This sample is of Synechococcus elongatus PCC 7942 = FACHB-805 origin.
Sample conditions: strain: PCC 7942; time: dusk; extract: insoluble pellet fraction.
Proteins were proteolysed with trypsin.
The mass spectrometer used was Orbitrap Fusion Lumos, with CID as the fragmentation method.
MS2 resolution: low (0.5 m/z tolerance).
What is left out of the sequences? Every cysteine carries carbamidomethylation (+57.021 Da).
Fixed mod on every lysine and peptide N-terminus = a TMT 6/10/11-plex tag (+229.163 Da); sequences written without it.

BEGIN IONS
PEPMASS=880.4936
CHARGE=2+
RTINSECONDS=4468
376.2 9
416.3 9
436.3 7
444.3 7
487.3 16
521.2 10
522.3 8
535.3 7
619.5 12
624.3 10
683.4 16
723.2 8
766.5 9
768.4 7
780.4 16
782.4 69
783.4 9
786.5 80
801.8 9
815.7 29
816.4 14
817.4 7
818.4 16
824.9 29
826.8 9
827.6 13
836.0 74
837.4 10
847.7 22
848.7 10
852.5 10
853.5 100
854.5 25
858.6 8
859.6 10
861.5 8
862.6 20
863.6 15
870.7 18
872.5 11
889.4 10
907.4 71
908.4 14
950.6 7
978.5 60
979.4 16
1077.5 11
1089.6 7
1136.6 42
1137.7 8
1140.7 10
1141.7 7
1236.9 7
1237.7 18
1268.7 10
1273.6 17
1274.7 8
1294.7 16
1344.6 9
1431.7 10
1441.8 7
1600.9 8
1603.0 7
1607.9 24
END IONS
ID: SVAPVVAPSVGTNYVA
Reliability: near certain, 98%
Not ruled out: none in contention
Modifications: only the fixed ones | Formula: C77[13C]4H131N18[15N]O24 | Monoisotopic mass: 1758.9719 Da | Error: +0.4 ppm | Explained intensity: 46% | Backbone bonds with an ion: 8 of 15 | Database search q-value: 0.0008 | Residues whose order the peaks leave open: S1-V2, P4-V5, S9-V10, G11-T12, N13-A16
Explained peaks:
853.5 → b7
907.4 → y9
782.4 → b6
978.5 → y10
1136.6 → b10
854.5 → b7 M+1
1273.6 → y13
1294.7 → b12
979.4 → y10 M+1
487.3 → b3
683.4 → b5
908.4 → y9 M+1
1077.5 → y11
889.4 → y9-H2O
624.3 → y6
1344.6 → y14
416.3 → b2
783.4 → b6 M+1
1137.7 → b10 M+1
1274.7 → y13 M+1
950.6 → b8